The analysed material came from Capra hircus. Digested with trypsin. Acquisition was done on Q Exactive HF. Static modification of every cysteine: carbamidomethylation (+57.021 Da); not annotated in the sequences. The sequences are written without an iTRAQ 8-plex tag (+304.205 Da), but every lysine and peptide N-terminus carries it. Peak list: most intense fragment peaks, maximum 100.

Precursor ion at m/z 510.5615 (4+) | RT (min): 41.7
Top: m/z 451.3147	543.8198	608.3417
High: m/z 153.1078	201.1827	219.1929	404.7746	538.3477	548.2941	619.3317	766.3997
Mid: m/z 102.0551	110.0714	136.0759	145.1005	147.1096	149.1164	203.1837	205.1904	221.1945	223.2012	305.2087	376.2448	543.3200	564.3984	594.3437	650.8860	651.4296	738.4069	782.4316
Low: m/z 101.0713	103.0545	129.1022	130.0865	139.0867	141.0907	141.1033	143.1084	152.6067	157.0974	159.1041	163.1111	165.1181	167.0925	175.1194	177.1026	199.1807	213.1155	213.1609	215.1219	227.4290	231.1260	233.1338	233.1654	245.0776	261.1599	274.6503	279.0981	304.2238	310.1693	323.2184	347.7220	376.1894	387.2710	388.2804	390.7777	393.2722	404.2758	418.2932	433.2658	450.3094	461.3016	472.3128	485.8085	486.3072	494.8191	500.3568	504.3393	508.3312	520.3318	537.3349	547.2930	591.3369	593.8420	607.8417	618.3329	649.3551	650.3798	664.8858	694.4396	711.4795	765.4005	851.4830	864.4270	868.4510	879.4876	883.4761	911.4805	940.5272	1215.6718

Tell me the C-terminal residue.
K = lysine.

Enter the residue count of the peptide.
9 residues.

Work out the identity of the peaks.
451.3147: y1, 564.3984: y2, 376.2448: b1, 404.7746: b2++, 486.3072: b3++, 543.8198: b4++, 1215.6718: b5, 608.3417: b5++, 664.8858: b6++, 738.4069: b7++, 694.4396: y3-NH3, 347.7220: y3-NH3++, 102.0551: imm E, 136.0759: imm Y, 305.2087: intact tag

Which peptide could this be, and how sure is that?
AKYDEIFLK
Estimated confidence: secure, 99%

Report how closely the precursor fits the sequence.
The calculated value is m/z 510.5630, and the resulting error is -3.0 ppm.

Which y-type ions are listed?
y1 and y2.

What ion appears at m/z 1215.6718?
At m/z 1215.6718 the ion is b5, which denotes the first 5 residues (AKYDE), charge 1+.

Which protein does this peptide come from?
Epidermal growth factor receptor substrate 15 (EPS15, A0A452ELX7), residues 226 to 234.